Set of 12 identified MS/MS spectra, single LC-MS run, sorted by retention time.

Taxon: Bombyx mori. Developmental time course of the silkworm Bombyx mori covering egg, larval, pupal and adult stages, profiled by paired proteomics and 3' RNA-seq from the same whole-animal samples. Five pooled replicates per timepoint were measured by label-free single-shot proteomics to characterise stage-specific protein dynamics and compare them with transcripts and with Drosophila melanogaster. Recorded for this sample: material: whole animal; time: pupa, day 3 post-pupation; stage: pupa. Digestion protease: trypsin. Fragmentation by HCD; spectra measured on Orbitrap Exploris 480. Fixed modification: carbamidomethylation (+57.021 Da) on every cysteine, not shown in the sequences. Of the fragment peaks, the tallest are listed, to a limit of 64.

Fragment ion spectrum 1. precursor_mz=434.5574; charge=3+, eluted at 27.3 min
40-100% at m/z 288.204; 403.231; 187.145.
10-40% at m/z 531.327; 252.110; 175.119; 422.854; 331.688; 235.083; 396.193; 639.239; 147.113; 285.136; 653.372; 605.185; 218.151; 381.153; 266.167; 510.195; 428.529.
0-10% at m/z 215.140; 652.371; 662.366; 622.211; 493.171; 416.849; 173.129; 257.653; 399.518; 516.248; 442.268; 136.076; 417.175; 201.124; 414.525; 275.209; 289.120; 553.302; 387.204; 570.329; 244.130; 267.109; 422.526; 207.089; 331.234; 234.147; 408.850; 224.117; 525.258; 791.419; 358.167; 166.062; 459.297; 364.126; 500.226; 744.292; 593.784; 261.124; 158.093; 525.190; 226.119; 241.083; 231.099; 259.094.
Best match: FHNTNTQQLAK
P(correct): 90%
Lower-ranked matches: none close
What each peak is: 147.113 is y(1), 285.136 is b(2), 218.151 is y(2), 442.268 is y(4)-NH3, 201.124 is y(2)-NH3, 570.329 is y(5)-NH3, 331.234 is y(3), 358.167 is b(6)++, 459.297 is y(4), 500.226 is b(4)
Probably mixed in: NHEEEMKDLR/3 at m/z 434.20, with 175.119 is y(1), 252.110 is b(2), 288.204 is y(2), 381.153 is b(3), 403.231 is y(3), 510.195 is b(4), 531.327 is y(4), 639.239 is b(5), 662.366 is y(5)

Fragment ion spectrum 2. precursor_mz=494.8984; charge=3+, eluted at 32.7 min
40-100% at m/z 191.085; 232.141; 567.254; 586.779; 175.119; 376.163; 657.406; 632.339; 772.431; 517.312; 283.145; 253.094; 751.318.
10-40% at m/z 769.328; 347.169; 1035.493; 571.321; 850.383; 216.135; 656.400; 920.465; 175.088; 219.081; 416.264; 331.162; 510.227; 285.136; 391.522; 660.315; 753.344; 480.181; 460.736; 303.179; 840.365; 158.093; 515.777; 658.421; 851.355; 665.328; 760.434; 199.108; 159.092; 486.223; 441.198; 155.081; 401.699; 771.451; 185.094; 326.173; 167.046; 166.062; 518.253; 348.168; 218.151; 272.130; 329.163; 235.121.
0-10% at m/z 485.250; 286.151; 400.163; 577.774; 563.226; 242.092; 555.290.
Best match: YFHDCKDTLQR
P(correct): 99%
Lower-ranked matches: none close
What each peak is: 586.779 is y(9)++, 175.119 is y(1), 632.339 is y(5), 517.312 is y(4), 283.145 is a(2), 1035.493 is y(8), 920.465 is y(7), 416.264 is y(3), 391.522 is y(9)+++, 660.315 is y(10)++, 460.736 is y(7)++, 303.179 is y(2), 158.093 is y(1)-NH3, 851.355 is b(6), 760.434 is y(6), 518.253 is y(8)++, 286.151 is y(2)-NH3, 400.163 is int. FHD, 577.774 is y(9)-H2O++, 563.226 is b(4)

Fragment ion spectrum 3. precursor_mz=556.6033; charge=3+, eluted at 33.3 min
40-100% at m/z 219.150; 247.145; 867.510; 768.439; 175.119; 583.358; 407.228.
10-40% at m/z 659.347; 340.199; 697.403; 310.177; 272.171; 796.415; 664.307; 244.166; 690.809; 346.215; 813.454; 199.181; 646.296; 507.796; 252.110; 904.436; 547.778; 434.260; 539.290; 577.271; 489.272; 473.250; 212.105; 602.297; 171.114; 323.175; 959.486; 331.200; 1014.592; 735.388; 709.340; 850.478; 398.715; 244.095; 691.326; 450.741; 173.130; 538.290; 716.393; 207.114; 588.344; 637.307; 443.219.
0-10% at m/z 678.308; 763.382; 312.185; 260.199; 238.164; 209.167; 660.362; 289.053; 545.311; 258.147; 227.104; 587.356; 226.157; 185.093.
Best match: HNESIQYHNEIQR
P(correct): 90%
Lower-ranked matches: none close
What each peak is: 175.119 is y(1), 659.347 is y(5), 796.415 is y(6), 252.110 is b(2), 959.486 is y(7), 709.340 is b(6), 398.715 is y(6)++, 691.326 is b(6)-H2O, 545.311 is y(4)

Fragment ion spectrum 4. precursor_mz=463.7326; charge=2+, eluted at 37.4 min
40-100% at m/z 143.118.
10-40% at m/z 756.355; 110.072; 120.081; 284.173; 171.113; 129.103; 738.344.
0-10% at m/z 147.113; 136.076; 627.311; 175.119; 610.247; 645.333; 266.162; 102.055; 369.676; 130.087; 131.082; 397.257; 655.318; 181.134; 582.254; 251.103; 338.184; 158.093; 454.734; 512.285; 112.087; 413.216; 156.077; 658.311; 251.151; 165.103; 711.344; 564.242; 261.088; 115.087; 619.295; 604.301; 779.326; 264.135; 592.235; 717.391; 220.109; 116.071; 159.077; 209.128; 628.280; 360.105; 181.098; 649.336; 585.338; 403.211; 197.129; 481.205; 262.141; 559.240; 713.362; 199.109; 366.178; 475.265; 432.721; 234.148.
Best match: GIEDDLHK
P(correct): 99%
Lower-ranked matches: none close
What each peak is: 143.118 is a(2), 756.355 is y(6), 110.072 is H immonium, 284.173 is y(2), 171.113 is b(2), 129.103 is y(1)-H2O, 738.344 is y(6)-H2O, 147.113 is y(1), 627.311 is y(5), 266.162 is y(2)-H2O, 102.055 is E immonium, 369.676 is y(6)-H2O++, 130.087 is y(1)-NH3, 397.257 is y(3), 454.734 is parent-H2O++, 512.285 is y(4), 251.151 is int. LH, 360.105 is int. EDD, 481.205 is int. DDLH, 366.178 is int. DLH

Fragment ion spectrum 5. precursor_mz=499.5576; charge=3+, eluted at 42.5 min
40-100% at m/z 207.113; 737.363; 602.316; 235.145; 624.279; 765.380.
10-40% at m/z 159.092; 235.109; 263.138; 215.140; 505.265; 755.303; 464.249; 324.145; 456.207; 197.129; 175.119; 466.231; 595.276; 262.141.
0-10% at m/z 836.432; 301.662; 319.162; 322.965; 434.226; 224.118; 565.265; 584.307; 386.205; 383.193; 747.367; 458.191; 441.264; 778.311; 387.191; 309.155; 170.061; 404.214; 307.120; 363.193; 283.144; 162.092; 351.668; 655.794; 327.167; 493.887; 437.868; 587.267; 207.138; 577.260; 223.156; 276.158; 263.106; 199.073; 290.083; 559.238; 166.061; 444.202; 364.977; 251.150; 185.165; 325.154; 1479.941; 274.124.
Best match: WHLNEDHMATDK
P(correct): 90%
Lower-ranked matches: none close
What each peak is: 159.092 is W immonium, 324.145 is b(2), 262.141 is y(2), 434.226 is y(4), 565.265 is y(5), 458.191 is b(7)-NH3++, 778.311 is b(6)-NH3, 363.193 is y(3), 351.668 is y(6)++, 655.794 is y(11)++, 493.887 is parent-NH3+++, 587.267 is y(10)++, 559.238 is b(9)-NH3++

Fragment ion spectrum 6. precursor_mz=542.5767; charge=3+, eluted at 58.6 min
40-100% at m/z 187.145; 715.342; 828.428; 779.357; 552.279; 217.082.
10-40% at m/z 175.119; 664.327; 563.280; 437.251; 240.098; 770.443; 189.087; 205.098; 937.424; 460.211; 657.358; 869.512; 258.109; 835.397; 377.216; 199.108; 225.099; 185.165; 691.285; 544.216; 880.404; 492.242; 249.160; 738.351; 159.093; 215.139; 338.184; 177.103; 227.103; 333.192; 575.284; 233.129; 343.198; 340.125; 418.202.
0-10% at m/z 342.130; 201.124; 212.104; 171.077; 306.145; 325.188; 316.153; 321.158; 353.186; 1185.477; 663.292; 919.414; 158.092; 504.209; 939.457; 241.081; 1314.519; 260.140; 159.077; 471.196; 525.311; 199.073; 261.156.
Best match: TLPEDYNCHYWK
P(correct): 90%
Lower-ranked matches: none close
What each peak is: 187.145 is a(2), 159.093 is W immonium, 215.139 is b(2), 333.192 is y(2), 1185.477 is y(8), 1314.519 is y(9), 471.196 is y(10)+++

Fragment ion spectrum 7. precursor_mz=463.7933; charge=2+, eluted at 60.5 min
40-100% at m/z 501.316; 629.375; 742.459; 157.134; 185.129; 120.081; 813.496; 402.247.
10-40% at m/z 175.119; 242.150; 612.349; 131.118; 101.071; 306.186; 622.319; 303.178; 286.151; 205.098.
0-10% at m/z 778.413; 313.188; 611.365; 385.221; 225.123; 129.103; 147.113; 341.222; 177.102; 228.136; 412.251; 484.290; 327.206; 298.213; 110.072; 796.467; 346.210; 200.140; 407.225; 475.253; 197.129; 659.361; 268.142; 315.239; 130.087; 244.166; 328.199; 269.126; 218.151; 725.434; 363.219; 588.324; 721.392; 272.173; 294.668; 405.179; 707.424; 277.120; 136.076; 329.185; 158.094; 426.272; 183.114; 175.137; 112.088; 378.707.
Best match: LALQVVQR
P(correct): 99%
Lower-ranked matches: none close
What each peak is: 501.316 is y(4), 629.375 is y(5), 742.459 is y(6), 157.134 is a(2), 185.129 is b(2), 813.496 is y(7), 402.247 is y(3), 175.119 is y(1), 242.150 is int. LQ, 612.349 is y(5)-NH3, 101.071 is Q immonium, 303.178 is y(2), 286.151 is y(2)-NH3, 313.188 is int. ALQ, 385.221 is y(3)-NH3, 341.222 is int. LQV, 228.136 is int. QV, 484.290 is y(4)-NH3, 327.206 is int. QVV, 298.213 is b(3), 796.467 is y(7)-NH3, 200.140 is int. QV-CO, 725.434 is y(6)-NH3, 363.219 is y(6)-NH3++, 158.094 is y(1)-NH3, 426.272 is b(4), 112.088 is R-NH3 immonium
Probably mixed in: FGVFEQAK/2 at m/z 463.24, with 147.113 is y(1), 205.098 is b(2), 218.151 is y(2), 346.210 is y(3), 475.253 is y(4), 622.319 is y(5), 721.392 is y(6), 778.413 is y(7)

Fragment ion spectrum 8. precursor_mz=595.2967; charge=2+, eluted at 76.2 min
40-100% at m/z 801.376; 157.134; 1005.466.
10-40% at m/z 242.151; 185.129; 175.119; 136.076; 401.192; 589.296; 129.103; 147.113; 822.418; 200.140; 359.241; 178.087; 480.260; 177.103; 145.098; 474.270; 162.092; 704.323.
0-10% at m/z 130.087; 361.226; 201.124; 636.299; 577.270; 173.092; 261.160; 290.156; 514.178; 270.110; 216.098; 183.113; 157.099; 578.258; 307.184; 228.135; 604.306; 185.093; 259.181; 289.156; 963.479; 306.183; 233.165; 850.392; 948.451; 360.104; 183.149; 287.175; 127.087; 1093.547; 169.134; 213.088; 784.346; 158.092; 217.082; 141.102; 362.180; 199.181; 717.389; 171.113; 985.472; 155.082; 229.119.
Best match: AIGFPDDDAIR
P(correct): 99%
Lower-ranked matches: none close
What each peak is: 801.376 is y(7), 157.134 is a(2), 1005.466 is y(9), 242.151 is b(3), 185.129 is b(2), 175.119 is y(1), 401.192 is y(7)++, 589.296 is y(5), 359.241 is y(3), 474.270 is y(4), 704.323 is y(6), 514.178 is int. PDDDA, 185.093 is int. PD-CO, 948.451 is y(8), 213.088 is int. PD, 784.346 is y(7)-NH3, 158.092 is y(1)-NH3, 171.113 is int. IG

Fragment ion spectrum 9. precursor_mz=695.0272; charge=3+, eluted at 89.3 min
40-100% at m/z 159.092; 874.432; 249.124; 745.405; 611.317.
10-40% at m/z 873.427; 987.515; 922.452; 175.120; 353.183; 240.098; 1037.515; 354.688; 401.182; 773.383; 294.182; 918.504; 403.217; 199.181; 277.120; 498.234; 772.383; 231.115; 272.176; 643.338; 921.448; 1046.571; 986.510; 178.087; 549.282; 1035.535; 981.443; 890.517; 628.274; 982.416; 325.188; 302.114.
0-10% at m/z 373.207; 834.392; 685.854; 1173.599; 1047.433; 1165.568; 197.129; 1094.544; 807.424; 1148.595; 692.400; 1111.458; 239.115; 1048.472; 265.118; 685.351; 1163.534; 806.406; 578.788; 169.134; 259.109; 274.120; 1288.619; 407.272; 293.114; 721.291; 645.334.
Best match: ERPDLPPIQYEPVLCTR
P(correct): 99%
Lower-ranked matches: none close
What each peak is: 745.405 is y(6), 611.317 is b(5), 175.120 is y(1), 1037.515 is y(8), 354.688 is b(6)++, 918.504 is b(8), 403.217 is b(7)++, 498.234 is b(4), 1046.571 is b(9), 549.282 is y(4), 890.517 is a(8), 373.207 is y(6)++, 1165.568 is y(9)
Probably mixed in: VDWLTESMHLR/2 at m/z 693.85, with 401.182 is b(3), 643.338 is y(5), 772.383 is y(6), 873.427 is y(7), 986.510 is y(8)

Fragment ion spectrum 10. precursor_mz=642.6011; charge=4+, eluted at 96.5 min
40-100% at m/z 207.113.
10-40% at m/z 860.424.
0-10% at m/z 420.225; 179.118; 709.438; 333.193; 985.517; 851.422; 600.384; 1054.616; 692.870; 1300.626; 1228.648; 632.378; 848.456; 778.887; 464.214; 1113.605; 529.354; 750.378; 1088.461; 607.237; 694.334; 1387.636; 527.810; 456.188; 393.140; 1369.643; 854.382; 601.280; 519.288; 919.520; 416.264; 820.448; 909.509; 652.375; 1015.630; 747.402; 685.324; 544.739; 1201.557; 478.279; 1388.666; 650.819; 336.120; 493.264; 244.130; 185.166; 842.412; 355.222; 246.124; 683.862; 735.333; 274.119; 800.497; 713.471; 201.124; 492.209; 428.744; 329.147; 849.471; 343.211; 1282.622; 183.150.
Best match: IGLIHGHQVVPWGDEESLALIQR
P(correct): 90%
Lower-ranked matches: none close
What each peak is: 420.225 is b(8)-NH3++, 600.384 is y(5), 1054.616 is b(10), 529.354 is y(4), 527.810 is b(10)++, 416.264 is y(3), 478.279 is b(9)++, 800.497 is y(7), 713.471 is y(6), 428.744 is b(8)++

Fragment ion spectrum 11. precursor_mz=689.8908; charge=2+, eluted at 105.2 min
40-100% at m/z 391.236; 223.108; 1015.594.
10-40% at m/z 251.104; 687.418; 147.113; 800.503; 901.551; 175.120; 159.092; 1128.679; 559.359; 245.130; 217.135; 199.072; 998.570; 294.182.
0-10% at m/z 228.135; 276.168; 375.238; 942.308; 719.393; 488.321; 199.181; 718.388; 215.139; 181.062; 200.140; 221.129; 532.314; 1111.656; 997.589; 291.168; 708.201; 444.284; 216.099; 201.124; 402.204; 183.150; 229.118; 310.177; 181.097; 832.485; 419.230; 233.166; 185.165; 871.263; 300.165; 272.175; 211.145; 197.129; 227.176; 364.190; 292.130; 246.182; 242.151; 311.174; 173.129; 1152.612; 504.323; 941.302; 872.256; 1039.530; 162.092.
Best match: SYLNTLQALVTR
P(correct): 99%
Lower-ranked matches: none close
What each peak is: 223.108 is a(2), 1015.594 is y(9), 251.104 is b(2), 687.418 is y(6), 800.503 is y(7), 901.551 is y(8), 175.120 is y(1), 1128.679 is y(10), 559.359 is y(5), 998.570 is y(9)-NH3, 228.135 is int. LN, 276.168 is y(2), 375.238 is y(3), 488.321 is y(4), 215.139 is int. TL, 200.140 is int. LN-CO, 1111.656 is y(10)-NH3, 997.589 is y(9)-H2O, 216.099 is int. NT, 201.124 is int. VT, 197.129 is int. TL-H2O, 364.190 is b(3), 242.151 is int. LQ, 173.129 is int. VT-CO

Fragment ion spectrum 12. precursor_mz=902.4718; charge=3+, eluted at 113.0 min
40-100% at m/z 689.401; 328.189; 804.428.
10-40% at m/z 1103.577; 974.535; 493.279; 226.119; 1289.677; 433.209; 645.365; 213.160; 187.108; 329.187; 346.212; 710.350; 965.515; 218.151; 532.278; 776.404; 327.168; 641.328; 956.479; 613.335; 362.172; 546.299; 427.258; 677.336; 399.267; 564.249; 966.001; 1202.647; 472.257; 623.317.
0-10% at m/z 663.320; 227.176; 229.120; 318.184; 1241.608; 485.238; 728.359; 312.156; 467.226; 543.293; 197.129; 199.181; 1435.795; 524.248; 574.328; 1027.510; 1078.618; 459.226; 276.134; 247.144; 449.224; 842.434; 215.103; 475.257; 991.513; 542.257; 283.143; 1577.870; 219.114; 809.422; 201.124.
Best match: VIDVFAMPQTGTGVSVEAVDPVFQAK
P(correct): 99%
Lower-ranked matches: none close
What each peak is: 689.401 is y(6), 328.189 is b(3), 804.428 is y(7), 1103.577 is y(10), 974.535 is y(9), 493.279 is y(4), 226.119 is int. PQ, 1289.677 is y(12), 433.209 is int. DVFA, 645.365 is b(6), 213.160 is b(2), 187.108 is int. VS, 329.187 is y(3)-NH3, 346.212 is y(3), 218.151 is y(2), 776.404 is b(7), 327.168 is int. PQT, 362.172 is int. DVF, 427.258 is b(4), 1202.647 is y(11), 472.257 is int. PVFQ, 229.120 is int. ID, 318.184 is int. VFA, 485.238 is int. PQTGT, 312.156 is int. VDP, 543.293 is y(10)-H2O++, 197.129 is int. PV, 574.328 is b(5), 459.226 is int. DPVF, 276.134 is int. FQ, 247.144 is y(4)++, 449.224 is int. VFAM, 215.103 is int. DV, 475.257 is int. IDVF, 542.257 is int. PQTGTG, 219.114 is int. FA, 201.124 is y(2)-NH3